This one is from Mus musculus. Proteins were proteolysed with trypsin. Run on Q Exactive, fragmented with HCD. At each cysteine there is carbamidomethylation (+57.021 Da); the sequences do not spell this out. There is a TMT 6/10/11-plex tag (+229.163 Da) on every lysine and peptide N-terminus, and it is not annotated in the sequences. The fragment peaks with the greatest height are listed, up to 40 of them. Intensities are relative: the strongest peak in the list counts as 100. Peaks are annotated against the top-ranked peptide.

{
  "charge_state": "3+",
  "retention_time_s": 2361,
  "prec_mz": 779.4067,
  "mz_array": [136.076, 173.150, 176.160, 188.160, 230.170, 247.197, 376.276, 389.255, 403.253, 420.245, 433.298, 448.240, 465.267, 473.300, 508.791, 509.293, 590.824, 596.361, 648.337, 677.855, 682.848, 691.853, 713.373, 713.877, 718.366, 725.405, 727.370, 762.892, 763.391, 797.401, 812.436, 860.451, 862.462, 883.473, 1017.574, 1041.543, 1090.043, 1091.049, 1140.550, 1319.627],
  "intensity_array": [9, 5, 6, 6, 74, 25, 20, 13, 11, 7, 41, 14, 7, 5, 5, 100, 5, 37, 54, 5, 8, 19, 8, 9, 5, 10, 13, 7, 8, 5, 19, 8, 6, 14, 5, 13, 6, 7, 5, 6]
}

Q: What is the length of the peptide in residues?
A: 14 amino acid residues.

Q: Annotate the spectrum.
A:
- y_1 +K, 376.276
- y_2 +G, 433.298
- y_3 +Y, 596.361
- y_4 +E, 725.405
- y_5 +S, 812.436
- y_6 +A, 883.473
- y_8 +SA, 1041.543
- y_10 +YD, 1319.627
- b_1 +W(+31.99), 448.240
- b_2^2+ +K, 403.253
- b_4 +PD, 1017.574
- b_4^2+, 509.293
- b_5^2+ +Y, 590.824
- b_6^2+ +D, 648.337
- b_7^2+ +S, 691.853
- b_8^2+ +A, 727.370
- b_9^2+ +A, 762.892
- b_7-18^2+, 682.848
- b_8-18^2+, 718.366
- b_10-18^2+, 797.401
- a_1, 420.245
- immonium Y, 136.076
- intact tag, 230.170
- b_9^2+ iso1, 763.391

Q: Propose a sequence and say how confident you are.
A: W(+31.99)KPDYDSAASEYGK 0.90

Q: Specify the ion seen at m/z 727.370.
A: Assignment for m/z 727.370: b_8^2+, i.e. the first 8 residues (WKPDYDSA), charge 2+.

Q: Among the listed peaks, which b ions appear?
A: b1, b2, b4, b5, b6, b7, b8 and b9.

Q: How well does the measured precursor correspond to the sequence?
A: theoretical_mz=779.4053; error=+1.8 ppm.